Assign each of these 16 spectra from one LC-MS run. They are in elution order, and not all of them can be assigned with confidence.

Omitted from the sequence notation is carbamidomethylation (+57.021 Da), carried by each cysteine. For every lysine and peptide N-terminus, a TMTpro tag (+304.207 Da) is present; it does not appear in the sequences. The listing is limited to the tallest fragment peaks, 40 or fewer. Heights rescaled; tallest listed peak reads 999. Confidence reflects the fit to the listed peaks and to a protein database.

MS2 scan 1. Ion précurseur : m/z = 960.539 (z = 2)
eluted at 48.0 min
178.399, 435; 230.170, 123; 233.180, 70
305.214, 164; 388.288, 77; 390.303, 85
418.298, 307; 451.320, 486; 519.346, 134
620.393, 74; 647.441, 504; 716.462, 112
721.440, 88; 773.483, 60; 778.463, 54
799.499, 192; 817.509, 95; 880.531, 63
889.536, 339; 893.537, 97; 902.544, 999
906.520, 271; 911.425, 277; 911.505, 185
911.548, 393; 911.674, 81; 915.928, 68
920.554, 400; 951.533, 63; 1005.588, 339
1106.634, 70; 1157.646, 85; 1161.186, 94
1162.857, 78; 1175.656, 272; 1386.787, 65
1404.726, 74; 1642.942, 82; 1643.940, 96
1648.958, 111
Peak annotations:
- intact tag, 305.214
- a(1), 390.303
- b(1), 418.298
- y(1), 451.320
- b(2), 519.346
- b(3), 620.393
- y(3), 647.441
- y(4)-98, 716.462
- b(4), 721.440
- b(5), 778.463
- y(5)-98, 817.509
- b(6), 906.520
- prec-98^2+, 911.548
- prec-18^2+, 951.533
- b(7), 1005.588
- b(8), 1106.634
- b(9)-98, 1175.656
Best candidate: LTTTGQVTS[+79.9663]PVK
How sure: near certain
Chemical formula: C69[13C]14H145N16[15N]4O28P; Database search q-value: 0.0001; From protein: DNA ligase 3 (LIG3, P49916); Order not fixed by the main ion series: P10-V11

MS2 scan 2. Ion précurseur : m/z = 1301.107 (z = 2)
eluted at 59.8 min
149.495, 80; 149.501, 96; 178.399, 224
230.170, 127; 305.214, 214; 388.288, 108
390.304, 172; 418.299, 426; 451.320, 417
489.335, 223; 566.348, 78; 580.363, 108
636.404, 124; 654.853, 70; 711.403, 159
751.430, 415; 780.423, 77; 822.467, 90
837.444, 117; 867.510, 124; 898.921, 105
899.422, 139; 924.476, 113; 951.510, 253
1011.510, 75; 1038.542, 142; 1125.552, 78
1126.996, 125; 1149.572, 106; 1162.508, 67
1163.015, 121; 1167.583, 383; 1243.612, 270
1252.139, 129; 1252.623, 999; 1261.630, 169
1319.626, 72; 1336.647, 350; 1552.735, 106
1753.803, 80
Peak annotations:
- intact tag, 305.214
- a(1), 390.304
- b(1), 418.299
- y(1), 451.320
- b(2), 489.335
- y(2), 580.363
- b(3), 636.404
- y(3), 711.403
- b(4), 751.430
- y(4)-98, 780.423
- b(5), 822.467
- y(5)-98, 837.444
- y(6)-98, 924.476
- b(6), 951.510
- y(7)-98, 1011.510
- b(7), 1038.542
- y(8)-98, 1125.552
- b(8)-18, 1149.572
- b(8), 1167.583
- y(10)-98, 1336.647
- y(12)-98, 1552.735
Best candidate: IAFDAESEPNNSSGS[+79.9663]MEK
How sure: very likely
Chemical formula: C94[13C]14H172N23[15N]4O42PS; From protein: Engulfment and cell motility protein 1 (ELMO1, Q92556); Order not fixed by the main ion series: P9-S15

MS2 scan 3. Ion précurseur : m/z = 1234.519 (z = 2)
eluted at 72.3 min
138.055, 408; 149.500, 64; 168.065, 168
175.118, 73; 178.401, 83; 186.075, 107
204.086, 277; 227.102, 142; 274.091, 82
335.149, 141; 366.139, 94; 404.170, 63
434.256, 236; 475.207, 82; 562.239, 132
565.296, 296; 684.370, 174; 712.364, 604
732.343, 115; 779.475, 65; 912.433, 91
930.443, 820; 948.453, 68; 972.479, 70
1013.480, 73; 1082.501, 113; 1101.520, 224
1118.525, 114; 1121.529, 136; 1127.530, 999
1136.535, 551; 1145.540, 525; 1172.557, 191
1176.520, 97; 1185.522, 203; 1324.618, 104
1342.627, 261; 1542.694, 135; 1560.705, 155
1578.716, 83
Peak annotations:
- y(1), 175.118
- y(2), 335.149
- y(3)-98, 404.170
- b(1), 434.256
- y(4)-98, 475.207
- y(5)-98, 562.239
- b(2), 565.296
- a(3), 684.370
- b(3), 712.364
- y(7)-98, 732.343
- y(9)-98, 930.443
- b(5), 972.479
- b(6), 1101.520
- b(7), 1172.557
- prec-98^2+, 1185.522
- b(9)-98, 1342.627
Best candidate: EMFPYEAST[+79.9663]PTGISAS[+79.9663]CR
How sure: likely
Other candidates: EMFPYEAS[+79.9663]TPTGISAS[+79.9663]CR (long shot)
The peaks do not settle the modification site.
From protein: Lamina-associated polypeptide 2, isoforms beta/gamma (TMPO, P42167)

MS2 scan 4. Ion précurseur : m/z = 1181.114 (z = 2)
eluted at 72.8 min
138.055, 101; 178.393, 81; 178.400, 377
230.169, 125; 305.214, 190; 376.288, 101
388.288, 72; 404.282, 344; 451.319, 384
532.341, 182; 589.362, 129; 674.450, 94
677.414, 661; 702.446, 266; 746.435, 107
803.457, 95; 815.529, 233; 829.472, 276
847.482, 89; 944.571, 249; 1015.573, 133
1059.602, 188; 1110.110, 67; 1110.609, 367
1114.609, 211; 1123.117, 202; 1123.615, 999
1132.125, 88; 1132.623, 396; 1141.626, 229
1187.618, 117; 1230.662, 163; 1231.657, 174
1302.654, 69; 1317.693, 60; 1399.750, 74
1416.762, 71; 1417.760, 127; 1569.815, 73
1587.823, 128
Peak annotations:
- intact tag, 305.214
- a(1), 376.288
- b(1), 404.282
- y(1), 451.319
- b(2), 532.341
- b(3), 589.362
- a(4), 674.450
- y(3), 677.414
- b(4), 702.446
- y(4)-98, 746.435
- b(5), 815.529
- y(5)-98, 847.482
- b(6), 944.571
- prec-98^2+, 1132.125
- b(9), 1230.662
- b(9) isotope, 1231.657
- b(10), 1317.693
- b(11), 1416.762
Best candidate: VQGLLENGDSVTS[+79.9663]PEK
How sure: near certain
Chemical formula: C86[13C]14H168N21[15N]4O37P; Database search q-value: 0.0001; From protein: Lysine-specific demethylase 5C (KDM5C, P41229); Order not fixed by the main ion series: N7-D9, T12-S13, P14-E15

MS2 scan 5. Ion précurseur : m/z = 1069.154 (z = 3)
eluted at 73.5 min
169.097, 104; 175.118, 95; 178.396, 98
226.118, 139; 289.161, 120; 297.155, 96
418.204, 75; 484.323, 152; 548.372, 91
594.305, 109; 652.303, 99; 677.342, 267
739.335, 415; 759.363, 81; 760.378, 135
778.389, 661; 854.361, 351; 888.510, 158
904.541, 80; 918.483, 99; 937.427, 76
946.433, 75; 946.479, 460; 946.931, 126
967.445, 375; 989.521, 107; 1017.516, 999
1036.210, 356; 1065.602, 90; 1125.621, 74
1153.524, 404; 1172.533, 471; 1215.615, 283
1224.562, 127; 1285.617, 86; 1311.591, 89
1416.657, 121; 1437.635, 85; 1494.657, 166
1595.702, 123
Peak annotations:
- y(1), 175.118
- y(6), 759.363
- b(6)-98, 888.510
- y(10), 1172.533
- y(11), 1285.617
- y(12), 1416.657
Best candidate: ATQTLS[+79.9663]PAS[+79.9663]PSQGVMLPCGVTEEPQR
How sure: toss-up
Other candidates: ATQTLS[+79.9663]PASPS[+79.9663]QGVMLPCGVTEEPQR (long shot)
The peaks do not settle the modification site.

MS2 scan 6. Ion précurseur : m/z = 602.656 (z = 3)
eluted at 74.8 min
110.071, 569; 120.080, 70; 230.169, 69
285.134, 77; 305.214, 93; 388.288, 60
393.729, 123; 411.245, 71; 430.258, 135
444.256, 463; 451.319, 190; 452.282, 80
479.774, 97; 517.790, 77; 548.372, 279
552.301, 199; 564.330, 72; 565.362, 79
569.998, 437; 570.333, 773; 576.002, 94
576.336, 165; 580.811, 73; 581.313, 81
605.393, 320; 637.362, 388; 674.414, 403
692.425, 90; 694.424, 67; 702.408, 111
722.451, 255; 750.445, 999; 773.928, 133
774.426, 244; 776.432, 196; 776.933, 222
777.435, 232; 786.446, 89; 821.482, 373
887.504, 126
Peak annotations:
- Imm-H, 110.071
- Imm-F, 120.080
- internal-HF, 285.134
- intact tag, 305.214
- y(5)-98^2+, 411.245
- b(6)^2+, 444.256
- y(1), 451.319
- b(1), 452.282
- y(6)-98^2+, 479.774
- b(7)^2+, 517.790
- y(2), 548.372
- b(8)-98^2+, 552.301
- prec-98^3+, 569.998
- prec-98^3+ isotope, 570.333
- b(9)-98^2+, 580.811
- b(9)-98^2+ isotope, 581.313
- y(3), 605.393
- b(4), 637.362
- y(4)-98, 674.414
- a(5), 722.451
- b(5), 750.445
- y(5)-98, 821.482
- b(6), 887.504
Best candidate: FAGGLHFS[+79.9663]GPK
How sure: near certain
Chemical formula: C69[13C]14H127N16[15N]4O22P; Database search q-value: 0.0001; From protein: Neuroblast differentiation-associated protein AHNAK (AHNAK, Q09666); Order not fixed by the main ion series: A2-G4

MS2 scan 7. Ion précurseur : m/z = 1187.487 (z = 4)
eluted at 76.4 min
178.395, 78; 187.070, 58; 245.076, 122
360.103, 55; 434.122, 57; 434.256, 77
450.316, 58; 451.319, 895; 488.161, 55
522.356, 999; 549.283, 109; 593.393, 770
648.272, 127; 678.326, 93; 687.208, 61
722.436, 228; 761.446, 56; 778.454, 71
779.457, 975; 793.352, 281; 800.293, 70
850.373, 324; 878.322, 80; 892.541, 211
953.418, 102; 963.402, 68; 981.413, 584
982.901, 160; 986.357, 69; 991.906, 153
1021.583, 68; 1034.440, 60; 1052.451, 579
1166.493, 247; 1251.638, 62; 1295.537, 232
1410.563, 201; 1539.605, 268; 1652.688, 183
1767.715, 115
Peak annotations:
- internal-DA, 187.070
- internal-DE, 245.076
- internal-DED, 360.103
- b(1), 434.256
- y(1), 451.319
- internal-NEDE, 488.161
- y(2), 522.356
- b(2), 549.283
- y(3), 593.393
- b(3), 678.326
- y(4), 722.436
- y(5)-18, 761.446
- y(5), 779.457
- b(4), 793.352
- b(5), 850.373
- y(6), 892.541
- a(6), 953.418
- b(6)-18, 963.402
- b(6), 981.413
- y(7), 1021.583
- b(7)-18, 1034.440
- b(7), 1052.451
- b(8), 1166.493
- y(9), 1251.638
- b(9), 1295.537
- b(10), 1410.563
- b(11), 1539.605
- b(12), 1652.688
- b(13), 1767.715
Best candidate: EDEDGMANEDELDNTYTGS[+79.9663]GDEDALS[+79.9663]EEDDELGEAAK
How sure: long shot
Other candidates: EDEDGMANEDELDNTYT[+79.9663]GSGDEDALS[+79.9663]EEDDELGEAAK (long shot); EDEDGMANEDELDNTYT[+79.9663]GS[+79.9663]GDEDALSEEDDELGEAAK (long shot); EDEDGMANEDELDNT[+79.9663]YTGSGDEDALS[+79.9663]EEDDELGEAAK (long shot)
The peaks do not settle the modification site.

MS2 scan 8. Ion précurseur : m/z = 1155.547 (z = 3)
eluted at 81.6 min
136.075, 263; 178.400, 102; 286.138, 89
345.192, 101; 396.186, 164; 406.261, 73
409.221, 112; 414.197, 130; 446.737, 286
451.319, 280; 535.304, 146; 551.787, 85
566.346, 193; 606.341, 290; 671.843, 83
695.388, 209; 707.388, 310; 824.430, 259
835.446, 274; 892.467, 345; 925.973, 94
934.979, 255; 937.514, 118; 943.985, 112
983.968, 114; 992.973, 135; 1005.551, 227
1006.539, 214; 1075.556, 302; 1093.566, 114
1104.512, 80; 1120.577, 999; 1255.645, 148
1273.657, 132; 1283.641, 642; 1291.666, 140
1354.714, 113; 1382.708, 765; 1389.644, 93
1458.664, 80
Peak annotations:
- Imm-Y, 136.075
- internal-GLD, 286.138
- b(1), 406.261
- internal-QGLD, 414.197
- y(1), 451.319
- b(2), 535.304
- y(2), 566.346
- b(3), 606.341
- y(3), 695.388
- b(4), 707.388
- y(4), 824.430
- b(5), 835.446
- b(6), 892.467
- y(5), 937.514
- y(16)-98^2+, 992.973
- b(7), 1005.551
- y(6)-98, 1006.539
- y(7)-98, 1093.566
- y(6), 1104.512
- b(8), 1120.577
- a(9), 1255.645
- b(9), 1283.641
- y(9)-98, 1291.666
- a(10), 1354.714
- b(10), 1382.708
- y(9), 1389.644
- y(10)-98, 1458.664
Best candidate: TEATQGLDYVPSAGTIS[+79.9663]PTSS[+79.9663]LEEDK
How sure: very likely
Chemical formula: C130[13C]14H234N30[15N]4O59P2; From protein: Microtubule-associated protein 1A (MAP1A, P78559); Order not fixed by the main ion series: P11-S17, P18-S20

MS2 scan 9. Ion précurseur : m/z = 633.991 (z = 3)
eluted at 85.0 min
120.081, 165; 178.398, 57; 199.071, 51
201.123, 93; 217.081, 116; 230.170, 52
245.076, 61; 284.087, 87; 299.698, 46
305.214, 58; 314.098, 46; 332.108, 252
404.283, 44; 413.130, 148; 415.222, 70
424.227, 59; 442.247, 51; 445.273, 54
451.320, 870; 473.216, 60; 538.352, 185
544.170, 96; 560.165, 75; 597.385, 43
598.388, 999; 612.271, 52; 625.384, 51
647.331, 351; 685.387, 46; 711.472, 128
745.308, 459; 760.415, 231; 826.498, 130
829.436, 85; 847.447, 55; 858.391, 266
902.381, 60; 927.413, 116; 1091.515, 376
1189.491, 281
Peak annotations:
- Imm-F, 120.081
- internal-SE-18, 199.071
- internal-LS, 201.123
- internal-SE, 217.081
- internal-ED, 245.076
- y(2)^2+, 299.698
- intact tag, 305.214
- internal-SED-18, 314.098
- internal-SED, 332.108
- b(2)-98, 445.273
- y(1), 451.320
- y(2), 598.388
- b(3)-18, 612.271
- b(4)-98, 647.331
- y(3), 711.472
- b(4), 745.308
- b(5)-98, 760.415
- y(4), 826.498
- b(6)-98, 847.447
- b(5), 858.391
- b(6)-18, 927.413
- b(8)-98, 1091.515
- b(8), 1189.491
Best candidate: S[+79.9663]ASDLSEDLFK
How sure: very likely
Other candidates: SAS[+79.9663]DLSEDLFK (long shot)
The peaks do not settle the modification site.
Chemical formula: C68[13C]14H133N14[15N]4O30P; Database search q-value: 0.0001; From protein: RNA polymerase-associated protein RTF1 homolog (RTF1, Q92541); Order not fixed by the main ion series: S1-D4, S6-E7

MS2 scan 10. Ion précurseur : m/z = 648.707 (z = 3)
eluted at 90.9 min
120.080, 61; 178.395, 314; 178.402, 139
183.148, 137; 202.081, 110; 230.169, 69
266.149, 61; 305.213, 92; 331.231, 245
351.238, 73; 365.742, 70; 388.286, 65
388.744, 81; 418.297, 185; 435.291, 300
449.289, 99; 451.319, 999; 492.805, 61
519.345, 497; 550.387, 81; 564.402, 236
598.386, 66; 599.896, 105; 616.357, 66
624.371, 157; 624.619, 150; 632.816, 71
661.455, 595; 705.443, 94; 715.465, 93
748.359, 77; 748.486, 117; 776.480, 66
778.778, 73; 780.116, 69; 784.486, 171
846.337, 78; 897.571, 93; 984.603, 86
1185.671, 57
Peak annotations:
- internal-SN, 202.081
- intact tag, 305.213
- y(3)^2+, 331.231
- y(4)-18^2+, 365.742
- b(1), 418.297
- y(1), 451.319
- b(2), 519.345
- y(2), 564.402
- b(3)-18, 598.386
- y(3), 661.455
- b(4), 715.465
- y(4), 748.486
- b(5)-98, 784.486
- b(6)-98, 897.571
- b(7)-98, 984.603
- b(9)-98, 1185.671
Best candidate: LTPVS[+79.9663]LSNSPIK
How sure: near certain
Chemical formula: C72[13C]14H149N16[15N]4O27P; From protein: Transcriptional regulator ATRX (ATRX, P46100); Order not fixed by the main ion series: P3-V4, S5-N8

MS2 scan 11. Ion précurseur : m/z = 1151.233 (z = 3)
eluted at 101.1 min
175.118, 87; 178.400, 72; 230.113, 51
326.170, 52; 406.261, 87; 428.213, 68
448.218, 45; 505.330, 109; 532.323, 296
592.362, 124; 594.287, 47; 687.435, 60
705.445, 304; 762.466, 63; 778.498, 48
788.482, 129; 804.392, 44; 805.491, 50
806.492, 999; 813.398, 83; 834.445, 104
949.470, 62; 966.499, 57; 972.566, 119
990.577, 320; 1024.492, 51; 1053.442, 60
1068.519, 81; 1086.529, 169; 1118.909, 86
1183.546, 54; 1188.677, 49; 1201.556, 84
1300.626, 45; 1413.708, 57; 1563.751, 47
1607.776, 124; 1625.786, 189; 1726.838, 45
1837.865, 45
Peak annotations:
- y(1), 175.118
- internal-TQ, 230.113
- internal-PDL, 326.170
- b(1), 406.261
- internal-PTTQ, 428.213
- b(2), 505.330
- y(4), 532.323
- b(3), 592.362
- b(4)-18, 687.435
- b(4), 705.445
- a(5), 778.498
- b(5)-18, 788.482
- y(14)-18^2+, 804.392
- b(5), 806.492
- y(14)^2+, 813.398
- y(7), 834.445
- y(8), 949.470
- b(7)-18, 972.566
- b(7), 990.577
- y(9)-18, 1068.519
- y(9), 1086.529
- y(10)-18, 1183.546
- b(9), 1188.677
- y(10), 1201.556
- y(11), 1300.626
- y(12), 1413.708
- y(14)-18, 1607.776
- y(14), 1625.786
- y(16)-98, 1837.865
Best candidate: TVSLTPSPTTQVET[+79.9663]PDLVDHDNTSPLFR
How sure: likely
Other candidates: TVSLTPSPTT[+79.9663]QVETPDLVDHDNTSPLFR (long shot)
The peaks do not settle the modification site.
From protein: Tyrosine-protein phosphatase non-receptor type 12 (PTPN12, Q05209)

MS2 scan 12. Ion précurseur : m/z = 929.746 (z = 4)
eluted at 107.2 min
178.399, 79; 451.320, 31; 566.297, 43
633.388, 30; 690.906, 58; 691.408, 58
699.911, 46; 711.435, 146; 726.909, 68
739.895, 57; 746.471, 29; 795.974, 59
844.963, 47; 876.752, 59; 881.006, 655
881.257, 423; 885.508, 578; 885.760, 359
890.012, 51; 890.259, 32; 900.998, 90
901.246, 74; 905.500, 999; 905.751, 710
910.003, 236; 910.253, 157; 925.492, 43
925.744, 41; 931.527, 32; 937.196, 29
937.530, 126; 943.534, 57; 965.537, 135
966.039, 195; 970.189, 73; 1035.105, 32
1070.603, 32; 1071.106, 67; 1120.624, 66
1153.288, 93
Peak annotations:
- y(1), 451.320
- y(6)^2+, 566.297
- b(3), 633.388
- y(9)-98^2+, 690.906
- y(9)-98^2+ isotope, 691.408
- y(3), 711.435
- b(10)^2+, 726.909
- y(9)^2+, 739.895
- b(4), 746.471
- y(11)-98^2+, 795.974
- y(11)^2+, 844.963
- prec-17^4+, 925.492
- prec-17^4+ isotope, 925.744
- b(15)-98^2+, 965.537
- b(15)-98^2+ isotope, 966.039
- b(17)-98^2+, 1070.603
- b(17)-98^2+ isotope, 1071.106
Best candidate: TNILQYASTRPPTLS[+79.9663]PIPHIPRS[+79.9663]PYK
How sure: very likely
Chemical formula: C151[13C]14H267N39[15N]4O49P2; From protein: Retinoblastoma-associated protein (RB1, P06400); Order not fixed by the main ion series: T1-I3, Q5-R10, P11-S15, P16-I17, P18-I20, P21-S23, P24-Y25

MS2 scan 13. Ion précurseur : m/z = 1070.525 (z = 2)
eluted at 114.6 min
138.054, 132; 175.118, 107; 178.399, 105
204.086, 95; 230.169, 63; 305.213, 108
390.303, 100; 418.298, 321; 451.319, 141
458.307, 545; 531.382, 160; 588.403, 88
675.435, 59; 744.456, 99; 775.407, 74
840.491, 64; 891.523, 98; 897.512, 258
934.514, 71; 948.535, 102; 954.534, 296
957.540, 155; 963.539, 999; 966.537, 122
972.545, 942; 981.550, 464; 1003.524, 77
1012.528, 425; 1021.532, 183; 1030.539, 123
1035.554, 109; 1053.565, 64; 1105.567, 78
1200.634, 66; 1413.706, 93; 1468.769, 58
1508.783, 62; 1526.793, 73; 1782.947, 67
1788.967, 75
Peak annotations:
- y(1), 175.118
- intact tag, 305.213
- a(1), 390.303
- b(1), 418.298
- y(4), 458.307
- b(2), 531.382
- b(3), 588.403
- b(4), 675.435
- b(5)-98, 744.456
- y(8), 840.491
- b(6)-98, 891.523
- y(9), 897.512
- y(10)-98, 966.537
- prec-98^2+, 1021.532
- y(11)-98, 1053.565
- y(12)-98, 1200.634
Best candidate: LLGSS[+79.9663]FSS[+79.9663]GPVADGIIR
How sure: very likely
Chemical formula: C82[13C]7H149N21[15N]2O33P2; From protein: Protein sprouty homolog 2 (SPRY2, O43597); Order not fixed by the main ion series: S5-S8, P10-D13, G14-I16

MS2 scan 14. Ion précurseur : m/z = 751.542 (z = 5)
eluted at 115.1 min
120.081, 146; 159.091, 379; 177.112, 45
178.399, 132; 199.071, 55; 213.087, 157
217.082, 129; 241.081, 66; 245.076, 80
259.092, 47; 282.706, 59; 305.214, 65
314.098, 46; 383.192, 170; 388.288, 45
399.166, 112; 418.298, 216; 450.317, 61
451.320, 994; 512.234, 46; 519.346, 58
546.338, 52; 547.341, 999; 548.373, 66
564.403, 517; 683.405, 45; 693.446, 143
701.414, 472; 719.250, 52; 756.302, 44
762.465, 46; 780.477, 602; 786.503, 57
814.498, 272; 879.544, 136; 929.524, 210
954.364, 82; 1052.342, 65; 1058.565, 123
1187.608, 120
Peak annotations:
- Imm-F, 120.081
- Imm-W, 159.091
- internal-SE-18, 199.071
- internal-PD, 213.087
- internal-SE, 217.082
- internal-EE-18, 241.081
- internal-DE, 245.076
- internal-EE, 259.092
- y(2)^2+, 282.706
- intact tag, 305.214
- internal-PGLD, 383.192
- internal-PDW, 399.166
- b(1), 418.298
- y(1), 451.320
- internal-PGLDE, 512.234
- a(2), 519.346
- b(2), 547.341
- y(2), 564.403
- b(4)-18, 683.405
- y(3), 693.446
- b(4), 701.414
- y(4)-18, 762.465
- y(4), 780.477
- a(5), 786.503
- b(5), 814.498
- y(5), 879.544
- b(6), 929.524
- b(7), 1058.565
- b(8), 1187.608
Best candidate: LEPGLDEEDT[+79.9663]DFEEEDDNPDWVSELK
How sure: very likely
Chemical formula: C147[13C]14H240N31[15N]4O65P; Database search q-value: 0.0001; From protein: Serine/threonine-protein kinase Nek3 (NEK3, P51956); Order not fixed by the main ion series: P3-G4, D9-W21

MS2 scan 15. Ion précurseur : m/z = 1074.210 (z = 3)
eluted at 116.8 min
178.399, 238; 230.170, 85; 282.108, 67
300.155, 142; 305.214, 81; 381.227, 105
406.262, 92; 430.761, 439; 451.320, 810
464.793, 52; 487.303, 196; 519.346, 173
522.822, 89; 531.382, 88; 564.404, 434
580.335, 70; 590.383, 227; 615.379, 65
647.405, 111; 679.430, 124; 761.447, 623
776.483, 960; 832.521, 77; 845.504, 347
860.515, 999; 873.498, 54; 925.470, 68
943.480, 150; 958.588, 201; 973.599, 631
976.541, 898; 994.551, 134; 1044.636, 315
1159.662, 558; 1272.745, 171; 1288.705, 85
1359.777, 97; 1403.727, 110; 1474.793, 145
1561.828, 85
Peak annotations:
- internal-IAD, 300.155
- intact tag, 305.214
- b(1), 406.262
- y(1), 451.320
- b(2), 519.346
- y(2), 564.404
- b(3), 590.383
- b(4), 647.405
- y(3), 679.430
- b(5), 761.447
- y(4), 776.483
- a(6), 832.521
- y(5)-98, 845.504
- b(6), 860.515
- y(5)-18, 925.470
- y(5), 943.480
- y(6)-98, 958.588
- b(7), 973.599
- b(8), 1044.636
- b(9), 1159.662
- b(10), 1272.745
- y(9)-98, 1288.705
- b(11), 1359.777
- y(10)-98, 1403.727
- b(12), 1474.793
- b(13), 1561.828
Best candidate: TLAGNVIADLSDSSADSENLS[+79.9663]PDIK
How sure: near certain
Chemical formula: C121[13C]14H225N30[15N]4O53P; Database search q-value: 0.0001; From protein: NEDD4-binding protein 1 (N4BP1, O75113); Order not fixed by the main ion series: S14-L20

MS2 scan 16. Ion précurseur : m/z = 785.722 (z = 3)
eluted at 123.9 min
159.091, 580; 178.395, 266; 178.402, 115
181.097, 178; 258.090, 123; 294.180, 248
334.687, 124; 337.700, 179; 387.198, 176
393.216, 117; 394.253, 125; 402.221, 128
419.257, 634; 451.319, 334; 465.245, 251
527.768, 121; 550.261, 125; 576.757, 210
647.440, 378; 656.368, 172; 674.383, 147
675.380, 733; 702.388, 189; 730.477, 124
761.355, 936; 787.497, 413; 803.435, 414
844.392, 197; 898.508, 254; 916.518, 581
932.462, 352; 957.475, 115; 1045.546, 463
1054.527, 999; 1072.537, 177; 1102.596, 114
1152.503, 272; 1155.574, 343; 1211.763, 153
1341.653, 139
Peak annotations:
- Imm-W, 159.091
- y(3), 387.198
- b(1), 419.257
- y(9)-98^2+, 527.768
- y(4), 550.261
- y(9)^2+, 576.757
- b(3), 702.388
- y(6), 761.355
- b(4), 803.435
- y(7)-98, 844.392
- b(5)-18, 898.508
- b(5), 916.518
- y(8)-98, 957.475
- y(9)-98, 1054.527
- b(6), 1102.596
- y(9), 1152.503
- y(10)-98, 1155.574
- y(11)-98, 1341.653
Best candidate: NPWTLWTPLT[+79.9663]PNYPDR
How sure: near certain
Chemical formula: C101[13C]7H157N24[15N]2O31P; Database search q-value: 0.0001; From protein: Zinc finger protein 296 (ZNF296, Q8WUU4); Order not fixed by the main ion series: P2-W3, P8-T10, P11-N12, P14-R16

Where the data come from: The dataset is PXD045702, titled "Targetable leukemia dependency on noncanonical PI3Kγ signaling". The biological material was derived from Homo sapiens. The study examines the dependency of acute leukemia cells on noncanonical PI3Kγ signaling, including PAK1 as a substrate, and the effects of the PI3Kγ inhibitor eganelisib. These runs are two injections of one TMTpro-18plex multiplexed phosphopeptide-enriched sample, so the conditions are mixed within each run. Recorded for this sample: extract: phosphopeptide enrichment (Fe-NTA). Protease: trypsin. Mass spectrometer Orbitrap Fusion Lumos, fragmentation HCD.